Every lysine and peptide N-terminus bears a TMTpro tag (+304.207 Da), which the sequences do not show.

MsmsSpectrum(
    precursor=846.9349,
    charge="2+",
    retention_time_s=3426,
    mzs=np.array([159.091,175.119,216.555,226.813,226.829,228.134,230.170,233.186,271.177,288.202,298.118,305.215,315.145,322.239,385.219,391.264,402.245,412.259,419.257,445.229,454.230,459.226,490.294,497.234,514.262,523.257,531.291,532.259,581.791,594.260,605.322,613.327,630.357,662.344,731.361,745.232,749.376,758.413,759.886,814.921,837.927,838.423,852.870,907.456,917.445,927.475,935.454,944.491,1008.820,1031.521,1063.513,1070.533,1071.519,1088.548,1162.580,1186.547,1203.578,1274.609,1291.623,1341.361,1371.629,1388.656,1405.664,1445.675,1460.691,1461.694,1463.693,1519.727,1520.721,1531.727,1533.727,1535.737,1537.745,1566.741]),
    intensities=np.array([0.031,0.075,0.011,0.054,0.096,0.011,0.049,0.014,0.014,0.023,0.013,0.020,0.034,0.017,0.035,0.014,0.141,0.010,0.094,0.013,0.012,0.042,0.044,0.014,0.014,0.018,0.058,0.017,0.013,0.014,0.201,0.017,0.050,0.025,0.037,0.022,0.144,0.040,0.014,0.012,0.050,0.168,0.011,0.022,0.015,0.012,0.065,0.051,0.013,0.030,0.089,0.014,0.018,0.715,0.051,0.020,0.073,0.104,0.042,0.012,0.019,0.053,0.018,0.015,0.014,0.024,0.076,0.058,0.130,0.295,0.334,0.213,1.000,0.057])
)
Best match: NADGSWQVENLR
Match confidence: confident
Competing matches: -
Mods: only the fixed ones
Monoisotopic mass: 1691.8552 Da
Cleavages seen: 11 of 11
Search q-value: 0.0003
Precursor neutral mass: 1691.855 Da
Residues whose order the peaks leave open: none
Peaks accounted for: 175.119 = y(1), 288.202 = y(2), 402.245 = y(3), 531.291 = y(4), 630.357 = y(5), 758.413 = y(6), 944.491 = y(7), 1031.521 = y(8), 1088.548 = y(9), 1203.578 = y(10), 1274.609 = y(11), 419.257 = b(1), 490.294 = b(2), 605.322 = b(3), 662.344 = b(4), 749.376 = b(5), 935.454 = b(6), 1063.513 = b(7), 1162.580 = b(8), 1291.623 = b(9), 1405.664 = b(10), 271.177 = y(2)-NH3, 385.219 = y(3)-NH3, 514.262 = y(4)-NH3, 613.327 = y(5)-NH3, 927.475 = y(7)-NH3, 1070.533 = y(9)-H2O, 1071.519 = y(9)-NH3, 1186.547 = y(10)-NH3, 731.361 = b(5)-H2O, 917.445 = b(6)-H2O, 391.264 = a(1), 907.456 = a(6), 837.927 = precursor-H2O++, 838.423 = precursor-NH3++, 228.134 = internal QV, 315.145 = internal WQ, 159.091 = imm W, 305.215 = cleaved tag

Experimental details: The sample was digested using trypsin. MS instrument: Orbitrap Fusion Lumos.